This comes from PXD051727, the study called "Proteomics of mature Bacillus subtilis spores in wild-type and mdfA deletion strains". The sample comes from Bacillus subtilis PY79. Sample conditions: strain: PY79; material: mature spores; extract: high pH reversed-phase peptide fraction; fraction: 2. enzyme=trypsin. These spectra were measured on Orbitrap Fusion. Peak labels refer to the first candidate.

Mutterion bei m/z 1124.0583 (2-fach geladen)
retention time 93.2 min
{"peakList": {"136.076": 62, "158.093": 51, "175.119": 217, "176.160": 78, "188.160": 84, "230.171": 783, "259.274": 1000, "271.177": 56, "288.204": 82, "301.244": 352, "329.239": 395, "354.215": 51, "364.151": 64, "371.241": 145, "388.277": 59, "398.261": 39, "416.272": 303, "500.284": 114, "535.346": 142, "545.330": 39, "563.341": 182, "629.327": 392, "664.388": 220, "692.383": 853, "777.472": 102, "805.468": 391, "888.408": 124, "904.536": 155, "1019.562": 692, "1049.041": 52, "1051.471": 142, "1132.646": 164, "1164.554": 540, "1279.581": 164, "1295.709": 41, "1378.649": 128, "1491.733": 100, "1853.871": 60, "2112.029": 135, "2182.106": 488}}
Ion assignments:
m/z 175.119: y1
m/z 288.204: y2
m/z 329.239: b1
m/z 416.272: b2
m/z 563.341: b3
m/z 692.383: b4
m/z 805.468: b5
m/z 904.536: b6
m/z 1019.562: b7
m/z 1132.646: b8
m/z 1295.709: b9
m/z 158.093: y1-NH3
m/z 271.177: y2-NH3
m/z 371.241: y3-CH4SO
m/z 500.284: y4-CH4SO
m/z 629.327: y5-CH4SO
m/z 888.408: y8-CH4SO
m/z 1051.471: y9-CH4SO
m/z 1164.554: y10-CH4SO
m/z 1279.581: y11-CH4SO
m/z 1378.649: y12-CH4SO
m/z 1491.733: y13-CH4SO
m/z 398.261: b2-H2O
m/z 545.330: b3-H2O
m/z 301.244: a1
m/z 388.277: a2
m/z 535.346: a3
m/z 664.388: a4
m/z 777.472: a5
m/z 364.151: SFE internal
m/z 136.076: immonium Y
m/z 230.171: cleaved tag
Suggested sequence: [TMT6plex]-VSFEIVDLYGSDEEM[Oxidation]LR (0.99)
Formula: C96[13C]4H156N21[15N]O34S
Theoretical neutral mass: 2246.0980 Da
Bond coverage: 11 of 16
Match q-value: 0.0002
Organism: Bacillus subtilis
Observed mass: 2246.102 Da